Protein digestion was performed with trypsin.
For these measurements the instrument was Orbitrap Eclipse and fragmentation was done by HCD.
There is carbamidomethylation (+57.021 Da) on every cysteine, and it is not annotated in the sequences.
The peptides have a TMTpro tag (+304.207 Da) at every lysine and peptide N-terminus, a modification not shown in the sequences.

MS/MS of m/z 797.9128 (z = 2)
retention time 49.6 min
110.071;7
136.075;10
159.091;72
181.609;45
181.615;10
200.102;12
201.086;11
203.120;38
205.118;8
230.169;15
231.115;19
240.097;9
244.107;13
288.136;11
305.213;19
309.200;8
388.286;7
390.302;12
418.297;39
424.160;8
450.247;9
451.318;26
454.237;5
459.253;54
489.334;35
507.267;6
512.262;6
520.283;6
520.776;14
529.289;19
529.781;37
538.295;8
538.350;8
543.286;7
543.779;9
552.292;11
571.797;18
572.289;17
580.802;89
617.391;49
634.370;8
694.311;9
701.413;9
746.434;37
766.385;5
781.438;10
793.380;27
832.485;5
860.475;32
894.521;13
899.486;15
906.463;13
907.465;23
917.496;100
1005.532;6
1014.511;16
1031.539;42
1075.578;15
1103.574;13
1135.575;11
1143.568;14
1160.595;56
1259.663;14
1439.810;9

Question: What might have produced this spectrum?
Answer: LAQENGWGVMVS
Estimated confidence: confident, 99%

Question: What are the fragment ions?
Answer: immonium W 159.091, y2 205.118, int. GVM 288.136, tag ion 305.213, a1 390.302, b1 418.297, b2 489.334, b3 617.391, b4 746.434, a5 832.485, b5 860.475, b6-H2O 899.486, b6 917.496, a7 1075.578, b7 1103.574, b8-NH3 1143.568, b8 1160.595, b9 1259.663

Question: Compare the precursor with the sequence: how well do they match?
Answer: Using the theoretical m/z of 797.9146, one obtains an error of -2.2 ppm.

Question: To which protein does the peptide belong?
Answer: Gamma-enolase (ENO2, P09104), residues 359 to 370.

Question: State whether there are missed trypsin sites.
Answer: The peptide contains none.